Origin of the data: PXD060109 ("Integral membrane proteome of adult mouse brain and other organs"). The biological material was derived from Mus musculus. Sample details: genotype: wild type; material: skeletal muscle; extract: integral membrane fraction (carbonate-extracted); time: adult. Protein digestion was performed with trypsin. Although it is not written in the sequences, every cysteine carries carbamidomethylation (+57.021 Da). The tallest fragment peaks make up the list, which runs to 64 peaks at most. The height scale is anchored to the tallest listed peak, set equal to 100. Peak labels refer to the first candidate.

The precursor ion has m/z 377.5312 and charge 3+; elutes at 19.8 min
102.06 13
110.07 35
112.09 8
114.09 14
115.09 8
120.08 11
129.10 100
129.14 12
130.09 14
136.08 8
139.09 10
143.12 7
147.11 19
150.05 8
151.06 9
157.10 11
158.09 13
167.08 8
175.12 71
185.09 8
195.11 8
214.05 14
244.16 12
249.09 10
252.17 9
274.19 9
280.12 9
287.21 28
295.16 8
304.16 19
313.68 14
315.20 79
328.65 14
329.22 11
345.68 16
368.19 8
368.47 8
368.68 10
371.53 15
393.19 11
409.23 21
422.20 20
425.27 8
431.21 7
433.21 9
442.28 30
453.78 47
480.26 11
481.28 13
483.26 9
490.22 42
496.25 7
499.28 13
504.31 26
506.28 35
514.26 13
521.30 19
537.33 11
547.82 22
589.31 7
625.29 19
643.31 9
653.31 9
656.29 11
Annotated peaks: y1 = 175.12, y2 = 304.16, y3 = 433.21, y4 = 490.22, y7^2 = 431.21, y1-17 = 158.09, y7-18^2 = 422.20, b2-18 = 252.17, a1 = 114.09, precursor-18^3 = 371.53, imm. E = 102.06, imm. R-17 = 112.09
Proposed sequence: [+27.9949]-IKENKGEER, moderate